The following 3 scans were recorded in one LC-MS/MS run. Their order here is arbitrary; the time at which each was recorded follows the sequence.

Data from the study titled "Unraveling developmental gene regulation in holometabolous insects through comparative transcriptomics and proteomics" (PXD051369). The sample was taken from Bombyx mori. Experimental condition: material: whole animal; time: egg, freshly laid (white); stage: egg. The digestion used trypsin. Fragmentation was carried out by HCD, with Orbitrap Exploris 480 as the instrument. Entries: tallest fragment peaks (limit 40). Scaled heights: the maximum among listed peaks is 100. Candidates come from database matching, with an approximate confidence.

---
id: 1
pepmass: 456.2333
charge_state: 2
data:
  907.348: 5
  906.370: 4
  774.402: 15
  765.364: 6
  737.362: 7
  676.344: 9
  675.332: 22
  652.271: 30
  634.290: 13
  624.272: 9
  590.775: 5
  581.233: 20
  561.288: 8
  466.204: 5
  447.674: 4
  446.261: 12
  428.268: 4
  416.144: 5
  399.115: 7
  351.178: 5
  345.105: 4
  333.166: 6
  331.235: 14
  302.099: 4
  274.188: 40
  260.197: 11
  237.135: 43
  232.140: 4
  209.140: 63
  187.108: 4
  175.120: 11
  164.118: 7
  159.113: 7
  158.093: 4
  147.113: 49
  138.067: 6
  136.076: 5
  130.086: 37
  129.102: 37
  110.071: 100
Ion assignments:
147.113: y1
260.197: y2
331.235: y3
446.261: y4
561.288: y5
675.332: y6
774.402: y7
237.135: b2
351.178: b3
466.204: b4
581.233: b5
652.271: b6
129.102: y1-H2O
130.086: y1-NH3
333.166: b3-H2O
209.140: a2
624.272: a6
302.099: internal N[+0.9840]DA
345.105: internal NN[+0.9840]D
416.144: internal NN[+0.9840]DA
110.071: H immonium
Proposed peptide: HVNN[+0.9840]DALK (very high, 99%)
Elution time: 18.5 minutes

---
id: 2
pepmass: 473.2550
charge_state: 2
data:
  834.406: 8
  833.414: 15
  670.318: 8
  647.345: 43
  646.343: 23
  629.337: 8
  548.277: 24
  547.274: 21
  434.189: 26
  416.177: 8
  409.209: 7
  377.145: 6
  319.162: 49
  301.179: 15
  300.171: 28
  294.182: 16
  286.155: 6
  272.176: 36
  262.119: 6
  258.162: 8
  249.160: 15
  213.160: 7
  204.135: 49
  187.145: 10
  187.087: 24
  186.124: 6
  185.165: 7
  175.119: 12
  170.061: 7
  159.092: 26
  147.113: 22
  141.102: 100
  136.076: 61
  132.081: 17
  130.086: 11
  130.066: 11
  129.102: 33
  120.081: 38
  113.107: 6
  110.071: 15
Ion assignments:
147.113: y1
204.135: y2
319.162: y3
434.189: y4
547.274: y5
646.343: y6
300.171: b2
129.102: y1-H2O
130.086: y1-NH3
186.124: y2-H2O
416.177: y4-H2O
272.176: a2
159.092: W immonium
Proposed peptide: LWVLDN[+0.9840]GK (very high, 99%)
Elution time: 81.4 minutes

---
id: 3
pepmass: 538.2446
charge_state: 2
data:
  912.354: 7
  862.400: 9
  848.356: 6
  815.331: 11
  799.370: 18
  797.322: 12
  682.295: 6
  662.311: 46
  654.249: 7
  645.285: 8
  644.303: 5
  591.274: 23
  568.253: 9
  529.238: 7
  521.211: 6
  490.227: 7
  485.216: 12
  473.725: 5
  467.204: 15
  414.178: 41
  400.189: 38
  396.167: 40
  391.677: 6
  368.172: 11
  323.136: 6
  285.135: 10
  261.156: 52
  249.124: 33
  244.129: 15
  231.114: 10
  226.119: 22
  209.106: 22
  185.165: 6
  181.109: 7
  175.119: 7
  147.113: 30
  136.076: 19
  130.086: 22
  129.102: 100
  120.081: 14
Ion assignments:
147.113: y1
261.156: y2
490.227: y4
591.274: y5
662.311: y6
799.370: y7
400.189: y7 2+
473.725: y8 2+
414.178: b3
485.216: b4
815.331: b7
129.102: y1-H2O
130.086: y1-NH3
244.129: y2-NH3
644.303: y6-H2O
645.285: y6-NH3
391.677: y7-NH3 2+
396.167: b3-H2O
467.204: b4-H2O
568.253: b5-H2O
682.295: b6-H2O
797.322: b7-H2O
912.354: b8-NH3
249.124: a2
529.238: parent-H2O 2+
181.109: internal HA-CO
209.106: internal HA
285.135: internal FH
120.081: F immonium
Proposed peptide: EFHATNDNK (very high, 99%)
Elution time: 35.3 minutes